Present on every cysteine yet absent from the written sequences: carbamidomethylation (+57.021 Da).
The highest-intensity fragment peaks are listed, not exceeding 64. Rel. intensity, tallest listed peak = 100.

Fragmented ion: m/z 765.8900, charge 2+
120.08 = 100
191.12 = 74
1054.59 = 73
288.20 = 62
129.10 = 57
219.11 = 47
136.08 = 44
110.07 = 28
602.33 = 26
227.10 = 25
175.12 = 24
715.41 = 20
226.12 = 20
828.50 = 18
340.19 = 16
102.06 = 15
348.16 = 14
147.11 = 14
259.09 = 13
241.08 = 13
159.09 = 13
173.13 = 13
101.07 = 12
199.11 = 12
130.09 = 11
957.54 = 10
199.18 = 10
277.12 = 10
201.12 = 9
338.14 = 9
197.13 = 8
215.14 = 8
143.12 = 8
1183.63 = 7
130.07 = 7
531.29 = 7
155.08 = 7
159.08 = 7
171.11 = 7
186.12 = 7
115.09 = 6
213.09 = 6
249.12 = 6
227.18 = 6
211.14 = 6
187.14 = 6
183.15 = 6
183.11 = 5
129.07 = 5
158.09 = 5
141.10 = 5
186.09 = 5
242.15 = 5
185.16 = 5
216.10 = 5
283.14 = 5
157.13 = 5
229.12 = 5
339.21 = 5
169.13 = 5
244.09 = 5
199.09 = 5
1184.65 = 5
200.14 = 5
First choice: AFEEPELLAQDIR
Estimated probability: 90%
Backbone bonds with an ion: 10 of 12
Observed mass: 1529.765 Da
Order taken from the database: A1-F2, Q10-D11
Labelled peaks:
120.08 → immonium F
191.12 → a2+
1054.59 → y9+
288.20 → y2+
219.11 → b2+
602.33 → y5+
227.10 → internal EP
175.12 → y1+
715.41 → y6+
828.50 → y7+
340.19 → internal PEL
102.06 → immonium E
348.16 → b3+
259.09 → internal EE
241.08 → internal EE-H2O
101.07 → immonium Q
199.11 → internal EP-CO
957.54 → y8+
199.18 → internal LL-CO
277.12 → internal FE
201.12 → internal DI-CO
1183.63 → y10+
531.29 → y4+
249.12 → internal FE-CO
227.18 → internal LL
158.09 → y1-NH3+
216.10 → internal QD-CO
229.12 → internal DI
244.09 → internal QD

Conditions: The sample was prepared from Homo sapiens. Recorded for this sample: material: peripheral blood mononuclear cells; treatment: inflammatory stimulation plus dexamethasone; extract: cytoplasmic proteins. Fragmentation type: HCD.